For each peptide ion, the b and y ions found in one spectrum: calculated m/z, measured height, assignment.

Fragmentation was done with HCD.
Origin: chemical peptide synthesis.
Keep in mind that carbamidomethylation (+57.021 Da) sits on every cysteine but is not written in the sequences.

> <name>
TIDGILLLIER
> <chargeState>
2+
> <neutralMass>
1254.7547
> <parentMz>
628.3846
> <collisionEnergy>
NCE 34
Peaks
x=1041.630 y=9447 <y9>
x=926.603 y=3308 <y8>
x=756.498 y=3442 <y6>
x=643.414 y=2115 <y5>
x=530.330 y=2568 <y4>
x=417.246 y=2124 <y3>
x=387.187 y=2480 <b4>
x=304.162 y=1597 <y2>
x=215.139 y=2649 <b2>
x=175.119 y=9999 <y1>
$$$$

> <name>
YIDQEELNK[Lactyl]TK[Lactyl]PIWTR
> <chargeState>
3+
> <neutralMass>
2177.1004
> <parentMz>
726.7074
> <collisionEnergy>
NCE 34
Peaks
x=1306.616 y=118 <b10>
x=1287.706 y=336 <y9>
x=1205.568 y=341 <b9>
x=1173.663 y=465 <y8>
x=1005.452 y=463 <b8>
x=973.547 y=2724 <y7>
x=891.409 y=410 <b7>
x=872.499 y=2124 <y6>
x=778.325 y=522 <b6>
x=672.383 y=9999 <y5>
x=649.283 y=428 <b5>
x=575.330 y=553 <y4>
x=520.240 y=272 <b4>
x=462.246 y=1544 <y3>
x=436.753 y=288 <y6++>
x=392.182 y=395 <b3>
x=336.695 y=651 <y5++>
x=277.155 y=606 <b2>
x=276.167 y=686 <y2>
x=175.119 y=1182 <y1>
$$$$

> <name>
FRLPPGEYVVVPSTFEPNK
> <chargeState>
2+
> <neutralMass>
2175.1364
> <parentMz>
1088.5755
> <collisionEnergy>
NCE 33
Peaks
x=1818.943 y=3723 <b16>
x=1689.900 y=472 <b15>
x=1542.832 y=271 <b14>
x=1441.784 y=373 <b13>
x=1257.699 y=5502 <b11>
x=1158.631 y=1736 <b10>
x=1117.589 y=211 <y10>
x=1059.562 y=1215 <b9>
x=1018.520 y=535 <y9>
x=960.494 y=1036 <b8>
x=919.452 y=3501 <y8>
x=880.449 y=276 <y16++>
x=822.399 y=366 <y7>
x=797.430 y=790 <b7>
x=735.367 y=543 <y6>
x=634.320 y=410 <y5>
x=579.819 y=614 <b10++>
x=530.285 y=850 <b9++>
x=487.251 y=565 <y4>
x=417.261 y=652 <b3>
x=358.208 y=9999 <y3>
x=304.177 y=848 <b2>
x=261.156 y=1803 <y2>
x=147.113 y=426 <y1>
$$$$

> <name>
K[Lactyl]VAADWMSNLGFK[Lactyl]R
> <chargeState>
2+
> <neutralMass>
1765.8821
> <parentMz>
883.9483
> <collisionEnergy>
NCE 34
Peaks
x=1566.773 y=1050 <y13>
x=1467.705 y=9999 <y12>
x=1396.668 y=4465 <y11>
x=1325.631 y=4936 <y10>
x=1210.604 y=7558 <y9>
x=1024.524 y=5004 <y8>
x=893.484 y=5615 <y7>
x=874.413 y=149 <b7>
x=806.452 y=1808 <y6>
x=743.372 y=399 <b6>
x=692.409 y=1197 <y5>
x=579.325 y=2737 <y4>
x=557.293 y=807 <b5>
x=522.303 y=644 <y3>
x=442.266 y=954 <b4>
x=375.235 y=790 <y2>
x=371.229 y=4506 <b3>
x=300.192 y=4150 <b2>
x=175.119 y=3591 <y1>
$$$$

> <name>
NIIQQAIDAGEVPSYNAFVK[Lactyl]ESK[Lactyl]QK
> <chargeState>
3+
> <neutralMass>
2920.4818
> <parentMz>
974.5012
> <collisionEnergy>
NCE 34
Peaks
x=1669.843 y=6474 <y13>
x=1572.790 y=1460 <y12>
x=1485.758 y=969 <y11>
x=1322.695 y=3098 <y10>
x=1252.653 y=881 <b12>
x=1208.652 y=3078 <y9>
x=1153.585 y=2036 <b11>
x=1137.615 y=6259 <y8>
x=1024.542 y=1307 <b10>
x=990.547 y=5966 <y7>
x=967.521 y=1208 <b9>
x=896.484 y=1175 <b8>
x=891.478 y=9999 <y6>
x=884.959 y=194 <y14++>
x=835.425 y=2008 <y13++>
x=786.899 y=195 <y12++>
x=781.457 y=2300 <b7>
x=691.362 y=5991 <y5>
x=668.373 y=5082 <b6>
x=597.336 y=1633 <b5>
x=562.320 y=4675 <y4>
x=475.287 y=2496 <y3>
x=469.277 y=1006 <b4>
x=446.243 y=583 <y6++>
x=341.218 y=3142 <b3>
x=275.171 y=1376 <y2>
x=228.134 y=6381 <b2>
x=147.113 y=879 <y1>
$$$$

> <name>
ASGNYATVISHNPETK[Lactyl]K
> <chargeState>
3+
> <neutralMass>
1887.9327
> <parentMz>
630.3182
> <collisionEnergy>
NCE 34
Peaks
x=1396.743 y=867 <y12>
x=1325.706 y=2099 <y11>
x=1224.658 y=1876 <y10>
x=1125.590 y=5712 <y9>
x=1012.506 y=8188 <y8>
x=925.474 y=3557 <y7>
x=909.455 y=1064 <y16++>
x=865.939 y=2186 <y15++>
x=837.428 y=614 <y14++>
x=788.415 y=4743 <y6>
x=780.407 y=2683 <y13++>
x=698.875 y=5307 <y12++>
x=674.372 y=9999 <y5>
x=663.357 y=5292 <y11++>
x=612.833 y=2497 <y10++>
x=577.319 y=557 <y4>
x=563.299 y=2802 <y9++>
x=506.757 y=2451 <y8++>
x=493.204 y=933 <b5>
x=463.241 y=1741 <y7++>
x=448.277 y=2641 <y3>
x=347.229 y=2780 <y2>
x=330.141 y=1468 <b4>
x=216.098 y=288 <b3>
x=159.076 y=3840 <b2>
x=147.113 y=2046 <y1>
$$$$

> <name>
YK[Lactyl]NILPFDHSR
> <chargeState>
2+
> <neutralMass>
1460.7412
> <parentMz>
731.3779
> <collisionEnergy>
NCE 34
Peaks
x=1098.569 y=3452 <y9>
x=984.526 y=1193 <y8>
x=871.442 y=4836 <y7>
x=758.358 y=9999 <y6>
x=591.314 y=1422 <b4>
x=514.237 y=838 <y4>
x=478.230 y=5912 <b3>
x=399.210 y=6782 <y3>
x=379.683 y=495 <y6++>
x=364.187 y=6830 <b2>
x=262.151 y=842 <y2>
x=175.119 y=5283 <y1>
$$$$